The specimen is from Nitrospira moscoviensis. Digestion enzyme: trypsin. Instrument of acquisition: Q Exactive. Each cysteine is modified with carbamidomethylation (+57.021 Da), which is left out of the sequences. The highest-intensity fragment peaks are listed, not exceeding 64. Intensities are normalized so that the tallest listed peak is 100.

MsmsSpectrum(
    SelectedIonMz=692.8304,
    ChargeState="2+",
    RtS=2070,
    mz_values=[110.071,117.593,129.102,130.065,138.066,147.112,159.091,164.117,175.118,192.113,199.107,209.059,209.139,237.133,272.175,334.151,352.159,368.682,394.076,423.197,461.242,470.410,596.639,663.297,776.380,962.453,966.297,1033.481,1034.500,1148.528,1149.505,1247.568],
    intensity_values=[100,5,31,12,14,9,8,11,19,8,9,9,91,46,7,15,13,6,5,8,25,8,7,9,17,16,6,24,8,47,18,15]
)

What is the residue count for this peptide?
A total of 12 residues.

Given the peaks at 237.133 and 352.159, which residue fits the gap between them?
Observed difference: 115.026. Matching residue: aspartate (D). Residue mass: 115.027.

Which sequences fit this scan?
HVDAWLSDQSAR, probability 99%

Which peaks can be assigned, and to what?
110.071 (imm(H)); 159.091 (imm(W)); 175.118 (y1+); 209.139 (a2+); 237.133 (b2+); 334.151 (b3-H2O+); 352.159 (b3+); 423.197 (b4+); 461.242 (y4+); 663.297 (y6+); 776.380 (y7+); 962.453 (y8+); 1033.481 (y9+); 1148.528 (y10+); 1247.568 (y11+)

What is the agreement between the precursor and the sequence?
Calculated m/z 692.8338 implies an error of -5.0 ppm.